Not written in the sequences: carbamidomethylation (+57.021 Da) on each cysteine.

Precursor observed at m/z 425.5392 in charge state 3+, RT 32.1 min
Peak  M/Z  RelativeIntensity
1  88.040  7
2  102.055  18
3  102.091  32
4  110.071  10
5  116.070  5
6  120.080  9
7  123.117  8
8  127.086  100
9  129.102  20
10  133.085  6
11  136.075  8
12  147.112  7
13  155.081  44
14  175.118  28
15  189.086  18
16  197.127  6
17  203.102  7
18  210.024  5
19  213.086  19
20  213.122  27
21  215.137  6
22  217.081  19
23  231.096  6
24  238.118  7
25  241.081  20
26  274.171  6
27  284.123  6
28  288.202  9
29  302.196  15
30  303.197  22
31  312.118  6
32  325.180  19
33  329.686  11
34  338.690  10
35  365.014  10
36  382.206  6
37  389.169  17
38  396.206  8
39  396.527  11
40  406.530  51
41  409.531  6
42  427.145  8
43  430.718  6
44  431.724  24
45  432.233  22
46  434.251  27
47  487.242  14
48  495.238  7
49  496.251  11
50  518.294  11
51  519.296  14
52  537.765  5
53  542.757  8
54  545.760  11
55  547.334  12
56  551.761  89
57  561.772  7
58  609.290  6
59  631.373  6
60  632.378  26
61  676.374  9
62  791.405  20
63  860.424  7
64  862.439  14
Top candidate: GPT(+27.99)EADELMKR (likely, 80%); (+27.99)-GPTEADELMKR (unlikely, 10%)
Source protein: Glucose-6-phosphate 1-dehydrogenase (G6PD, P11413) | Residues: 488-498 | Observed mass: 1273.596 Da
Marked peaks, assuming the first: 175.118 y1+; 434.251 y3+; 547.334 y4+; 274.171 y4++; 676.374 y5+; 338.690 y5++; 791.405 y6+; 396.206 y6++; 862.439 y7+; 431.724 y7++; 496.251 y8++; 609.290 y10++; 406.530 y10+++; 155.081 b2+; 284.123 b3+; 329.686 y5-H2O++; 487.242 y8-H2O++; 551.761 y9-H2O++; 127.086 a2+; 88.040 D immonium; 102.055 E immonium

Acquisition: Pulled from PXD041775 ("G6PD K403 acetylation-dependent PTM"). Species of origin: Homo sapiens. Recorded for this sample: strain: HEK293T; material: immunoprecipitated Flag-tagged G6PD (gel band); extract: anti-Flag immunoprecipitation, in-gel tryptic digest. The peptides result from digestion with trypsin. MS/MS on Q Exactive, fragmentation by HCD.